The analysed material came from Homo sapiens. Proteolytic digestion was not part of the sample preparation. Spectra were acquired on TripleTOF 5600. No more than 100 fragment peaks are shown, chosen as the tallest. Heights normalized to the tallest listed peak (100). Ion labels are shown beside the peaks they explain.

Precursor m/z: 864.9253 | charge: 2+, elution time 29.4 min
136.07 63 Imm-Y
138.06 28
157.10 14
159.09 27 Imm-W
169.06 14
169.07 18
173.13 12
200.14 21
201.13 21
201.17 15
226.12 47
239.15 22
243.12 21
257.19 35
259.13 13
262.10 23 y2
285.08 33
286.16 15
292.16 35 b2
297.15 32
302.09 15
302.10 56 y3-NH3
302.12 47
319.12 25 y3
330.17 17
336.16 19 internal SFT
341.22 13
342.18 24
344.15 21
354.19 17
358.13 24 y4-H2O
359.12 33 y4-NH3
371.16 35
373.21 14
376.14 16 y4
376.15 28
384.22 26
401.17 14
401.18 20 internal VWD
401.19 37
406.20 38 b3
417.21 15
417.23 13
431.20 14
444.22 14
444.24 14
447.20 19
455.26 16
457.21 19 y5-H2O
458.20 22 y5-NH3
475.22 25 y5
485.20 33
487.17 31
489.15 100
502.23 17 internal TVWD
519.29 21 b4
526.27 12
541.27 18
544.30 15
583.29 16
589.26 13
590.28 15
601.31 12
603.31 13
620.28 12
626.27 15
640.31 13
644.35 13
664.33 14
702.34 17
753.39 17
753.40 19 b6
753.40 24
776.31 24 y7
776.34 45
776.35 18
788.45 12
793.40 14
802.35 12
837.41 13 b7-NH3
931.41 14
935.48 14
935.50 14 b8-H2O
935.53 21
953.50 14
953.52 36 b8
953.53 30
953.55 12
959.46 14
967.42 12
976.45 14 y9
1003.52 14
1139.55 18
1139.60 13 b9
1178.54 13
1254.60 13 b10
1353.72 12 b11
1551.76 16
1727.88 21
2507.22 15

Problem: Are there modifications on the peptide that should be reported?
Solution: None to report.

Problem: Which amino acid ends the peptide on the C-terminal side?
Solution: Aspartate, i.e. D.

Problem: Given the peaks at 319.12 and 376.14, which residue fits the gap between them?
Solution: The gap amounts to 57.02; the matching residue is glycine (G) at residue mass 57.02.

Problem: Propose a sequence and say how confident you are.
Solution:
- YKNISFTVWDVGGQD | 0.99

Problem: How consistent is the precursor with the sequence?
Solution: That is an error of +11.9 ppm, since the calculated m/z is 864.9150.

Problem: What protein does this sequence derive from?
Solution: ADP-ribosylation factor 1 (ARF1, P84077), residues 58 to 72 (other genes whose proteins hold it: 1).

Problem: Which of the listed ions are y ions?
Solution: y2, y3, y4, y5, y7 and y9.